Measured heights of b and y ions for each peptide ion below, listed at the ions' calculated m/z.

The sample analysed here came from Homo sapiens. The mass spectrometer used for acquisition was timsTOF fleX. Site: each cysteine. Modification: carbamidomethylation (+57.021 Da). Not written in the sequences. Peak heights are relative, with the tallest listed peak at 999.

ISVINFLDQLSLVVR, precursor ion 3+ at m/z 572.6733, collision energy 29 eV
814.515 999 y7+
929.541 126 y8+
1030.557 430 b9+
1042.625 139 y9+
1143.641 557 b10+

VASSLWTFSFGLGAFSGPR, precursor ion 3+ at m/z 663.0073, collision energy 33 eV
691.352 999 y7+
861.458 752 y9+
892.456 617 b8+
908.954 395 y17++
979.488 567 b9+
1008.526 333 y10+
1095.558 370 y11+

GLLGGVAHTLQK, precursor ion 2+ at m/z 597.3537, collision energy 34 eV
796.468 89 y7+
806.452 66 b9+
853.489 181 y8+
910.510 131 y9+
919.536 80 b10+
1023.595 999 y10+
1047.595 375 b11+

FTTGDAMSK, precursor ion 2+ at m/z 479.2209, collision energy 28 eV
593.257 404 b6+
709.319 285 y7+
724.297 262 b7+
810.366 428 y8+
811.329 999 b8+

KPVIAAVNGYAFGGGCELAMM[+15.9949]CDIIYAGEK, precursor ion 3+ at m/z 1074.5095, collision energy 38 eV
846.414 156 b17++
902.956 843 b18++
908.472 156 y8+
938.475 999 b19++
938.901 890 y16++
995.922 749 y18++
1003.995 359 b20++
1013.578 187 b10+
1068.503 453 y9+
1069.457 375 y19++
1077.513 578 b21++
1084.615 375 b11+
1157.528 780 b22++
1215.042 156 b23++

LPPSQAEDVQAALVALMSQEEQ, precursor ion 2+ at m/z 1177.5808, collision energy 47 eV
723.367 480 b7+
935.414 220 y8+
937.463 500 b9+
1147.566 999 y10+
1419.748 779 b14+

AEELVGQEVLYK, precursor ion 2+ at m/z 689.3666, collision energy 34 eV
330.130 270 b3+
836.451 270 y7+
935.520 999 y8+
1048.604 810 y9+
1068.557 648 b10+
1177.646 945 y10+

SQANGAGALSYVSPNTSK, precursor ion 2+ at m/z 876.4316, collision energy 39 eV
657.295 999 b8+
732.389 301 y7+
895.452 671 y8+
982.484 547 y9+
1095.568 561 y10+
1294.664 410 y13+

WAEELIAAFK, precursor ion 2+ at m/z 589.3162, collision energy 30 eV
516.209 172 b4+
742.377 999 b6+
884.451 448 b8+
920.509 172 y8+
991.546 947 y9+

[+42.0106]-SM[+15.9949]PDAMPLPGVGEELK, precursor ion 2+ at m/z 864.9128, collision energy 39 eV
575.304 193 y5+
674.372 754 y6+
731.393 228 y7+
828.446 648 y8+
941.530 999 y9+
1038.583 701 y10+

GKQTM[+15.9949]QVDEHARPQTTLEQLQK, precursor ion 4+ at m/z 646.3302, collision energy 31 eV
839.947 172 y14++
897.461 390 y15++
904.419 827 b8+
912.937 999 b16++
946.995 937 y16++
969.479 468 b17++
1033.462 749 b9+
1034.000 593 b18++